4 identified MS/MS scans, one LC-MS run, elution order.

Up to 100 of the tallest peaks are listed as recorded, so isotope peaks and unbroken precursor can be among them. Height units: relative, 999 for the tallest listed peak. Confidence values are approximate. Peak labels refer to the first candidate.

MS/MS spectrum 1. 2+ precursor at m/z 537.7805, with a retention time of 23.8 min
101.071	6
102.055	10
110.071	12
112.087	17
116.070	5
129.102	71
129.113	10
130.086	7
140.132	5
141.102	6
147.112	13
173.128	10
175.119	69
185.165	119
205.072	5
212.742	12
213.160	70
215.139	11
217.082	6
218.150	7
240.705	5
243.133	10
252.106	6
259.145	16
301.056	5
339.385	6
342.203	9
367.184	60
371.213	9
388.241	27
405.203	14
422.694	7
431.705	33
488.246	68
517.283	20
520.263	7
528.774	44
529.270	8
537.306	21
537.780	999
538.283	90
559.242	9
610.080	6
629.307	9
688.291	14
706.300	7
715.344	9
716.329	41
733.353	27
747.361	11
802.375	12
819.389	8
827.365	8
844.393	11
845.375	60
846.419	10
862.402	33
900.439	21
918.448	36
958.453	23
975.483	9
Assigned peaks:
102.055	E immonium
112.087	R-NH3 immonium
129.113	R immonium
175.119	y1+
185.165	a2+
213.160	b2+
215.139	internal-LE-CO
217.082	internal-ES
243.133	internal-LE
259.145	y4++
342.203	b3+
367.184	y6++
371.213	y3-NH3+
388.241	y3+
422.694	y7-H2O++
431.705	y7++
488.246	y8++
517.283	y4+
528.774	parent-H2O++
537.780	parent++
538.283	parent++ iso1
629.307	y5-NH3+
715.344	y6-H2O+
716.329	y6-NH3+
733.353	y6+
844.393	y7-H2O+
845.375	y7-NH3+
862.402	y7+
900.439	b8+
958.453	y8-NH3+
975.483	y8+
Top candidate: VLESEEGRR (confident, 99%)
Bonds covered: 6 of 8; Source protein: Sphingomyelin phosphodiesterase 3 (Smpd3, Q9JJY3); Protein positions: 569-577

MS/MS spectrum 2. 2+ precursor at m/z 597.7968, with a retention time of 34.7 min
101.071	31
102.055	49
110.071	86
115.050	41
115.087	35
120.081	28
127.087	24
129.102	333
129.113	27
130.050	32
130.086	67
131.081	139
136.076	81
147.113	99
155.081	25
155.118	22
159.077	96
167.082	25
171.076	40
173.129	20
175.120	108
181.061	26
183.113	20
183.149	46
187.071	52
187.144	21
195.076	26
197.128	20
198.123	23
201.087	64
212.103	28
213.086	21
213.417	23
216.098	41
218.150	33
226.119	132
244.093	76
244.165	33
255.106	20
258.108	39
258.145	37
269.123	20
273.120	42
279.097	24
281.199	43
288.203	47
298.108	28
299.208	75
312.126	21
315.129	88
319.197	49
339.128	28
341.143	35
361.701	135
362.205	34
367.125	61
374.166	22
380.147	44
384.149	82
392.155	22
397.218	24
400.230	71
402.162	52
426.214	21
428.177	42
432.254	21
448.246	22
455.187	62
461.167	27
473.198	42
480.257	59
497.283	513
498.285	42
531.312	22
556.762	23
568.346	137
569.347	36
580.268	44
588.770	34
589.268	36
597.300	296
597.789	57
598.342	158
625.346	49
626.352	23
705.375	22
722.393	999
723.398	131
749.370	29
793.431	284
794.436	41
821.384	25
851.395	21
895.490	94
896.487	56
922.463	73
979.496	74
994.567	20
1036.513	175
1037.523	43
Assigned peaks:
101.071	Q immonium
102.055	E immonium
115.050	internal-GG
127.087	internal-PG-CO
129.113	R immonium
131.081	a2+
155.081	internal-PG
159.077	b2+
175.120	y1+
187.071	internal-GE
198.123	internal-PQ-CO
201.087	internal-EA
216.098	b3+
226.119	internal-PQ
244.093	internal-GGE
255.106	b4-H2O+
258.108	internal-GEA
273.120	b4+
315.129	internal-AGGE
361.701	y7++
362.205	y7++ iso1
374.166	a5+
384.149	b5-H2O+
397.218	y8++
400.230	y4+
402.162	b5+
455.187	b6-H2O+
473.198	b6+
480.257	y5-NH3+
497.283	y5+
498.285	y5+ iso1
625.346	y6+
626.352	y6+ iso1
722.393	y7+
723.398	y7+ iso1
793.431	y8+
794.436	y8+ iso1
979.496	y10+
1036.513	y11+
1037.523	y11+ iso1
Top candidate: SAGGEAPQPPGAR (confident, 99%)
Bonds covered: 9 of 12; Source protein: Nuclear transcription factor, X-box binding-like 1 (Nfxl1, E9Q8I7); Protein positions: 67-79

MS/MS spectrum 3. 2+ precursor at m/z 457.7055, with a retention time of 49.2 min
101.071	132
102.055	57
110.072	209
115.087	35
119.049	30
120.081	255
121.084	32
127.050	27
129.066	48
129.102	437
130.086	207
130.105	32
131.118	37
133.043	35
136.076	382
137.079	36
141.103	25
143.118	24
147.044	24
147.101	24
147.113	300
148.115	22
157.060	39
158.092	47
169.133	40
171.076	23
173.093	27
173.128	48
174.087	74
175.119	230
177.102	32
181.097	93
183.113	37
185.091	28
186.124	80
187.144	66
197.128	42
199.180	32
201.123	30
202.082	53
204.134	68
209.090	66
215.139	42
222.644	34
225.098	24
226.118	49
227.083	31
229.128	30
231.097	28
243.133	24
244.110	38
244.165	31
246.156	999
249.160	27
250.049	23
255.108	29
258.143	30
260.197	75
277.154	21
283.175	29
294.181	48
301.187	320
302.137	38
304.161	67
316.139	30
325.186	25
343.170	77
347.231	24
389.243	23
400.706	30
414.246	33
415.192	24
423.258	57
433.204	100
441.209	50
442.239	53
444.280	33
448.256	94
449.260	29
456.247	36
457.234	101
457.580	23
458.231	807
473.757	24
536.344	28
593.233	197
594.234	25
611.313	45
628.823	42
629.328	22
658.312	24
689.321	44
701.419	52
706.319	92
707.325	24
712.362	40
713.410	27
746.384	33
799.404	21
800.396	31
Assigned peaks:
101.071	Q immonium
102.055	E immonium
133.043	C(cam) immonium
158.092	y1-NH3+
175.119	y1+
181.097	a2+
209.090	b2+
294.181	a3+
304.161	y2+
415.192	y3-H2O+
433.204	y3+
593.233	y4+
594.234	y4+ iso1
706.319	y5+
707.325	y5+ iso1
Top candidate: (pyro)-QPLC(cam)EER (probable, 90%)
Bonds covered: 5 of 6

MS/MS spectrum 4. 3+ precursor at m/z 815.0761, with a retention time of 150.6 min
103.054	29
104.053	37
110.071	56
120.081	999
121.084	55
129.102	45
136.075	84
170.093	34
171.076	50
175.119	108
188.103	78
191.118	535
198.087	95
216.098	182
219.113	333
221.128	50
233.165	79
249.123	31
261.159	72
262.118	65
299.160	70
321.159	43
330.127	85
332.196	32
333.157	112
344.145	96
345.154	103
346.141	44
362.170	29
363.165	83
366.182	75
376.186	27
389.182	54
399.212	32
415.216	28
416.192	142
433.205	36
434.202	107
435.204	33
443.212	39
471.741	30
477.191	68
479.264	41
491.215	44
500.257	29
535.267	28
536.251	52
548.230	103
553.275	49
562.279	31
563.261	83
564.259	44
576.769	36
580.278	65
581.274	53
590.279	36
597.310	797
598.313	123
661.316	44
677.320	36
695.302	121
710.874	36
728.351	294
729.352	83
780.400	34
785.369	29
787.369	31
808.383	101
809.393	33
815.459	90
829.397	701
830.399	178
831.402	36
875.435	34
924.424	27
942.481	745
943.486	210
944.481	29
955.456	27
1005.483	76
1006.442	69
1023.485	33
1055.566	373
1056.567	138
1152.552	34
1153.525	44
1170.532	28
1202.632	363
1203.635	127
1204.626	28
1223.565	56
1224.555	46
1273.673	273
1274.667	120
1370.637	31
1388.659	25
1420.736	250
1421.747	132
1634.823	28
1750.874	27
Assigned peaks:
104.053	M immonium
110.071	H immonium
120.081	F immonium
121.084	F immonium iso1
175.119	y1+
188.103	internal-NT-CO
191.118	a2+
198.087	internal-NT-H2O
216.098	internal-NT
219.113	b2+
221.128	internal-TF-CO
233.165	internal-FI-CO
249.123	internal-TF
261.159	internal-FI
262.118	internal-FN
299.160	y5++
330.127	internal-DDV
332.196	internal-AFI
333.157	b3+
344.145	internal-IDD
345.154	internal-FNT-H2O
362.170	internal-DVF
363.165	internal-FNT
366.182	internal-FAF
376.186	internal-FID
399.212	y3+
416.192	b4-H2O+
433.205	internal-DVFA
434.202	b4+
435.204	b4+ iso1
443.212	internal-IDDV
471.741	y8++
479.264	internal-FAFI
491.215	internal-FIDD
500.257	y4+
553.275	a5+
563.261	b5-H2O+
580.278	y5-NH3+
581.274	b5+
597.310	y5+
598.313	y5+ iso1
677.320	b6-NH3+
710.874	y12++
728.351	y6+
729.352	y6+ iso1
829.397	y7+
830.399	y7+ iso1
831.402	y7+ iso2
875.435	y15++
942.481	y8+
943.486	y8+ iso1
944.481	y8+ iso2
1006.442	b9-NH3+
1023.485	b9+
1055.566	y9+
1056.567	y9+ iso1
1152.552	b10-H2O+
1153.525	b10-NH3+
1170.532	b10+
1202.632	y10+
1203.635	y10+ iso1
1223.565	b11-H2O+
1273.673	y11+
1274.667	y11+ iso1
1370.637	b12-H2O+
1388.659	b12+
1420.736	y12+
1421.747	y12+ iso1
1634.823	y14+
Top candidate: AFNTFIDDVFAFIITMPTSHR (confident, 99%)
Bonds covered: 17 of 20; Source protein: Lipid scramblase CLPTM1L (Clptm1l, Q8BXA5); Protein positions: 474-494

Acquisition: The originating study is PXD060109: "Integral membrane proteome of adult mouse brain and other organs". Taxonomy: Mus musculus. Proteins were subjected to digestion with trypsin.